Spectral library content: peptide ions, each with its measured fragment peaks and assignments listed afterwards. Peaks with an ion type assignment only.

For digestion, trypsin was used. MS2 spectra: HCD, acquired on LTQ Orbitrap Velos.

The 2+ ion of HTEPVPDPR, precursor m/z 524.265
"110.071","12" <imm H>
"158.093","1" <y1-NH3>
"175.119","14" <y1>
"203.103","1" <int TE-CO>
"213.087","1" <int PD>
"231.097","2" <int TE>
"239.114","9" <b2>
"254.161","3" <y2-H2O>
"255.145","4" <y2-NH3>
"272.172","100" <y2>
"326.171","2" <int EPV>
"423.222","2" <int EPVP>
"515.755","1" <precursor-NH3^2+>
"536.283","2" <a5>
"546.268","2" <b5-H2O>
"564.278","6" <b5>
"758.346","8" <b7-H2O>
"776.356","14" <b7>
"809.417","1" <y7>
"873.409","1" <b8>
Posterior probability: 95%